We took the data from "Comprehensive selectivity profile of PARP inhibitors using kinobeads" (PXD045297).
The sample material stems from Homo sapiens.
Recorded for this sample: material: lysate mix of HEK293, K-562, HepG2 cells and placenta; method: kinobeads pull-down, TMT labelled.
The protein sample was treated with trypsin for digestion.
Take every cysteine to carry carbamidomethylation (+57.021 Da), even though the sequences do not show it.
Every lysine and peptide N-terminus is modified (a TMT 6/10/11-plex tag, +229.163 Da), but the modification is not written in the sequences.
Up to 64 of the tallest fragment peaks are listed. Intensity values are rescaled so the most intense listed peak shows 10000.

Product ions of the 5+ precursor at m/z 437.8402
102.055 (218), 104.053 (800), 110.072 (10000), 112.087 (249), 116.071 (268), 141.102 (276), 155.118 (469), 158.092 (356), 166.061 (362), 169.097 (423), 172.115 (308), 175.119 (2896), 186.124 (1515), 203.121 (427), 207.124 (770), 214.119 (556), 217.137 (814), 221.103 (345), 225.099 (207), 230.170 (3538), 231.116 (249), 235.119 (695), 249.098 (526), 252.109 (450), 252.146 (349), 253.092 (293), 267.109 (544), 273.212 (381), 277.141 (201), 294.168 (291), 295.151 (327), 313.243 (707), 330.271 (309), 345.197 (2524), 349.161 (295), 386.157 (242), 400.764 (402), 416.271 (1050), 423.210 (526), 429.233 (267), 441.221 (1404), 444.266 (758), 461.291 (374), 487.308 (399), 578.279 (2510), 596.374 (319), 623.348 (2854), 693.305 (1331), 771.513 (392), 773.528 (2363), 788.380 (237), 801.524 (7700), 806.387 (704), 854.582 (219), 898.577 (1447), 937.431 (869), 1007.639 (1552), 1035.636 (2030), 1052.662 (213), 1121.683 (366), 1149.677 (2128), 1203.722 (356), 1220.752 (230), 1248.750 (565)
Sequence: DVKPHNVMIDHEHR
Probability: 99%
Mods: only the fixed ones; Calculated mass: 2184.1628 Da; Precursor mass error: +0.8 ppm; Bond coverage: 12 of 13; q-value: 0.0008; Residues whose order the peaks leave open: E12-H13
Interpreted peaks:
| m/z | ion |
|---|---|
| 102.055 | E immonium |
| 104.053 | M immonium |
| 110.072 | H immonium |
| 112.087 | R-NH3 immonium |
| 158.092 | y1-NH3 |
| 175.119 | y1 |
| 186.124 | internal NV-CO |
| 203.121 | internal VM-CO |
| 207.124 | internal PH-CO |
| 214.119 | internal NV |
| 225.099 | internal DH-CO |
| 230.170 | intact tag |
| 231.116 | internal VM |
| 235.119 | internal PH |
| 249.098 | internal HE-H2O |
| 252.109 | internal HN |
| 253.092 | internal DH |
| 267.109 | internal HE |
| 294.168 | y2-H2O |
| 295.151 | y2-NH3 |
| 345.197 | b1 |
| 349.161 | internal PHN |
| 416.271 | a2 |
| 423.210 | y3-H2O |
| 441.221 | y3 |
| 444.266 | b2 |
| 578.279 | y4 |
| 693.305 | y5 |
| 773.528 | a3 |
| 788.380 | y6-H2O |
| 801.524 | b3 |
| 806.387 | y6 |
| 898.577 | b4 |
| 937.431 | y7 |
| 1007.639 | a5 |
| 1035.636 | b5 |
| 1121.683 | a6 |
| 1149.677 | b6 |
| 1220.752 | a7 |
| 1248.750 | b7 |